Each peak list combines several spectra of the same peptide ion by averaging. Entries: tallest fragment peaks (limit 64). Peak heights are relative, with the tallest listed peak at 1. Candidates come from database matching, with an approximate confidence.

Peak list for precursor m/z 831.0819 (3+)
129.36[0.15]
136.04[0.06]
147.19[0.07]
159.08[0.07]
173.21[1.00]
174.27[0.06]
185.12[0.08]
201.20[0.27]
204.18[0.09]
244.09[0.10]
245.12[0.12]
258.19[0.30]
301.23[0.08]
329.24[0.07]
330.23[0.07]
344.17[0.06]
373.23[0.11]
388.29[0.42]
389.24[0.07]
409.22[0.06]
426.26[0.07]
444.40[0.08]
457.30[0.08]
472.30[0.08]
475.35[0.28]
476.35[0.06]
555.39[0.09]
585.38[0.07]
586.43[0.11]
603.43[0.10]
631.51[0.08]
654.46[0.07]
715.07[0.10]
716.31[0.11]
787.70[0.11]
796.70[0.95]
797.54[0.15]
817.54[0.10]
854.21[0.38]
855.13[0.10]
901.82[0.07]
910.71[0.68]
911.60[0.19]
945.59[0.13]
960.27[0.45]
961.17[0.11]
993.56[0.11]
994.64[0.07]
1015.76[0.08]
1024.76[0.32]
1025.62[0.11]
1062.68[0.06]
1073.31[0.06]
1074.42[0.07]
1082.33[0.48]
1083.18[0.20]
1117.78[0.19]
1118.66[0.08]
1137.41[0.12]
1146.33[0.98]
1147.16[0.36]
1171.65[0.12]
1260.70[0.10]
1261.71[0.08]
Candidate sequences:
1. SLGADEVLDYRTPEGATLQSPSGK (99%)
Elemental formula: C106H171N29O40
Intensity explained: 74%
Bonds covered: 17 of 23
Residues whose order the peaks leave open: S1-L2, R11-T12, P13-E14, G15-A16, T17-L18, P21-S22
Annotated peaks: 136.04 immonium Y | 147.19 y1 | 173.21 a2 | 201.20 b2 | 204.18 y2 | 258.19 b3 | 301.23 a4 | 329.24 b4 | 388.29 y4 | 389.24 y4 M+1 | 409.22 y8++ | 426.26 b5-H2O | 444.40 b5 | 457.30 y5-H2O | 475.35 y5 | 476.35 y5 M+1 | 555.39 b6-H2O | 585.38 y6-H2O | 586.43 y12++ | 603.43 y6 | 654.46 b7-H2O | 715.07 y14++ | 787.70 y15-H2O++ | 796.70 y15++ | 817.54 y8 | 854.21 y16++ | 910.71 y17++ | 945.59 y10 | 960.27 y18++ | 1015.76 y19-H2O++ | 1024.76 y19++ | 1073.31 y20-H2O++ | 1082.33 y20++ | 1117.78 y21++ | 1146.33 y22++ | 1171.65 y12

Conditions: The sample comes from Zea mays. Dissociation method: HCD. Fragment m/z values are accurate only to about 0.5.